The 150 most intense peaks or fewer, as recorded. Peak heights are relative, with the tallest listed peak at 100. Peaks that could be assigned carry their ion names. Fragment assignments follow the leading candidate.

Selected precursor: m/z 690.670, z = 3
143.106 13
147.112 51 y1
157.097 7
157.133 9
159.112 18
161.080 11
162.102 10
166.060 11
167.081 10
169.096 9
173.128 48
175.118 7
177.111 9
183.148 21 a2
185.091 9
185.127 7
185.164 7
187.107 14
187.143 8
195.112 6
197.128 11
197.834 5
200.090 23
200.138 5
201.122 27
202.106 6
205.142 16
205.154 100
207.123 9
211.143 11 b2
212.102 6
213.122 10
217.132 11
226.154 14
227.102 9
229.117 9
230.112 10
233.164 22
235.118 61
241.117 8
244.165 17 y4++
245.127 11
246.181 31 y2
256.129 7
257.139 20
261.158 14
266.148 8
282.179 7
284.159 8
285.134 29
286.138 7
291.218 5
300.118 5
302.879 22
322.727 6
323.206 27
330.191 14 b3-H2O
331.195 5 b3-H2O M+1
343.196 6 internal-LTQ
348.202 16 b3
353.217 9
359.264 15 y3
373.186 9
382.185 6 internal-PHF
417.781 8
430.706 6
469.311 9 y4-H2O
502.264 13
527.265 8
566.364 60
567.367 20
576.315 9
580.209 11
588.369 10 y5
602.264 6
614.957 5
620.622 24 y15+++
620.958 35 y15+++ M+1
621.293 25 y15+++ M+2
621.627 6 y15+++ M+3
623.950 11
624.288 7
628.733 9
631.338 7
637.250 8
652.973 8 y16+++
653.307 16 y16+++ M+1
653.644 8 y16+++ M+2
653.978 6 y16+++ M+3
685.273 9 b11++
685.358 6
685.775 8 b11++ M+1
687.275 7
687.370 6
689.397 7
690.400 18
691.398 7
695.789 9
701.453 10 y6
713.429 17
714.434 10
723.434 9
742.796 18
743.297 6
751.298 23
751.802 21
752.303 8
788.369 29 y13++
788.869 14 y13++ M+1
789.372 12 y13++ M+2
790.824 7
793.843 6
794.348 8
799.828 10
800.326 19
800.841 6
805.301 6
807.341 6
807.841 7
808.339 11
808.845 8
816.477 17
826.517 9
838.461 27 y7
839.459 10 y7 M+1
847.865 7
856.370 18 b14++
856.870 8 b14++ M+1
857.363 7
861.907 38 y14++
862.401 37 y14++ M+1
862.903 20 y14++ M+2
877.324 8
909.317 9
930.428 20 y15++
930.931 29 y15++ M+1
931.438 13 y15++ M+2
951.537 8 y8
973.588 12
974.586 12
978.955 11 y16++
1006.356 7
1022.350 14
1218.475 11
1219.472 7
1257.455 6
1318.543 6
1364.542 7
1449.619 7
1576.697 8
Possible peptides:
- IPHFGYC[+57.0215]DEIDLTQLVK + a sodium ion in place of a proton (+21.982 Da) (site open): high, 90%
Precursor neutral mass: 2068.988 Da

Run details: The sample was prepared from Mus musculus. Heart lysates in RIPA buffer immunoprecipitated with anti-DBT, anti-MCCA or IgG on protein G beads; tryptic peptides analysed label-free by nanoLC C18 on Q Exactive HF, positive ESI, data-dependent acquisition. Sample details: genotype: wild type; treatment: anti-DBT antibody pull-down. Protease used: trypsin. Frag. method: HCD.